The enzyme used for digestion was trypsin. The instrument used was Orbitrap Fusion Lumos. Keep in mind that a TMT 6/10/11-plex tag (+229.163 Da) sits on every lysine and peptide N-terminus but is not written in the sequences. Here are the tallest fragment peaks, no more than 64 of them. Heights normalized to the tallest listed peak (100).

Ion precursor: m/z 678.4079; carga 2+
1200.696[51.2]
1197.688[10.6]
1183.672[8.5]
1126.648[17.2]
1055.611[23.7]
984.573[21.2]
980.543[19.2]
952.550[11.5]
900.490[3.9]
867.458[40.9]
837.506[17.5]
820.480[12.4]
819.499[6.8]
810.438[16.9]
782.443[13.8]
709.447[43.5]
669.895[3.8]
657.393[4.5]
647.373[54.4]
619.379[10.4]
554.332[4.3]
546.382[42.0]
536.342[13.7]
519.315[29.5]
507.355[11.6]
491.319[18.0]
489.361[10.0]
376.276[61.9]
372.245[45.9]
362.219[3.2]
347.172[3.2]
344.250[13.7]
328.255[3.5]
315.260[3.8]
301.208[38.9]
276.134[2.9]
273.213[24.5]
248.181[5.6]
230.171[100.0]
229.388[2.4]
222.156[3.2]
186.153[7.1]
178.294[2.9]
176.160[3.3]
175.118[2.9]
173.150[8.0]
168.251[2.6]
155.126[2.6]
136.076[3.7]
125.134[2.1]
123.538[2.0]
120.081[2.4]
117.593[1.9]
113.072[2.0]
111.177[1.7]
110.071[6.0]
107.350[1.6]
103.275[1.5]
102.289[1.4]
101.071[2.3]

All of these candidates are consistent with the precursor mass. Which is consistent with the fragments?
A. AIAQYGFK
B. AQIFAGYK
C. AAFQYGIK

Choice C (AAFQYGIK). b and y ion matches: 4 for A, 4 for B and 14 for C.

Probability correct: 0.99
Fragment annotation: immonium Q at 101.07 | immonium F at 120.08 | immonium Y at 136.08 | tag ion at 230.17 | a1 at 273.21 | FQ internal at 276.13 | b1 at 301.21 | a2 at 344.25 | AFQ internal at 347.17 | b2 at 372.25 | y1 at 376.28 | y2 at 489.36 | a3 at 491.32 | b3 at 519.32 | y3 at 546.38 | a4 at 619.38 | b4 at 647.37 | precursor-NH3++ at 669.90 | y4 at 709.45 | a5 at 782.44 | b5 at 810.44 | y5-NH3 at 820.48 | y5 at 837.51 | b6 at 867.46 | a7 at 952.55 | b7 at 980.54 | y6 at 984.57 | y7 at 1055.61